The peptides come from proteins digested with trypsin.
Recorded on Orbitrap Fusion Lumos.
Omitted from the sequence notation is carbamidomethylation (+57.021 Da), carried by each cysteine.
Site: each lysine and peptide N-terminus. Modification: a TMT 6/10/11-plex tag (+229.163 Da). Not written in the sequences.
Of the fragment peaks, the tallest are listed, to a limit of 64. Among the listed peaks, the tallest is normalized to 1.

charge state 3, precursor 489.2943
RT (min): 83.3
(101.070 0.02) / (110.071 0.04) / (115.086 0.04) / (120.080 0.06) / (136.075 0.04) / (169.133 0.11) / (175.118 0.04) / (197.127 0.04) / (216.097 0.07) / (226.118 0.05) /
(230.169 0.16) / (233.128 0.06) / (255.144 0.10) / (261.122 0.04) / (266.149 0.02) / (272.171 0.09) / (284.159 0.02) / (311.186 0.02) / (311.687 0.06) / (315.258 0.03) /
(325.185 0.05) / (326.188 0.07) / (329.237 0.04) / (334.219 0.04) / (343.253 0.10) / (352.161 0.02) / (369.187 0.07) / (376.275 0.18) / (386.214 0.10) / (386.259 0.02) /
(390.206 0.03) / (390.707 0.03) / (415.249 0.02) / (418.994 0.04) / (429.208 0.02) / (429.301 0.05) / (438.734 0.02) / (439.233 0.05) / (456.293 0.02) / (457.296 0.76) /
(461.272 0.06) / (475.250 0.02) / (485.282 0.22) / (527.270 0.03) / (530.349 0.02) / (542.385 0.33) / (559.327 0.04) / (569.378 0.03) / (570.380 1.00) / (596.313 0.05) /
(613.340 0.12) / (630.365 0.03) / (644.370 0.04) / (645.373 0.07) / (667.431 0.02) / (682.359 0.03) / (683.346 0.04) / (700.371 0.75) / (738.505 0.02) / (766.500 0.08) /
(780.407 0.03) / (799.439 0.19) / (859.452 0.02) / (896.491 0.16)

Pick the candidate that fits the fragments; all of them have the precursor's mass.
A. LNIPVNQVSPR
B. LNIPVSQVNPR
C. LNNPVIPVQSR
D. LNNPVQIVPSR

B, sequence LNIPVSQVNPR.

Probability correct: 0.99
Identified fragments: 175.118 = y1, 272.171 = y2, 386.214 = y3, 485.282 = y4, 613.340 = y5, 700.371 = y6, 799.439 = y7, 896.491 = y8, 343.253 = b1, 457.296 = b2, 570.380 = b3, 667.431 = b4, 766.500 = b5, 255.144 = y2-NH3, 369.187 = y3-NH3, 596.313 = y5-NH3, 682.359 = y6-H2O, 683.346 = y6-NH3, 315.258 = a1, 429.301 = a2, 542.385 = a3, 738.505 = a5, 169.133 = internal PV-CO, 197.127 = internal PV, 216.097 = internal SQ, 266.149 = internal PVS-H2O, 284.159 = internal PVS, 325.185 = internal NIP, 429.208 = internal SQVN, 101.070 = imm(Q), 230.169 = cleaved tag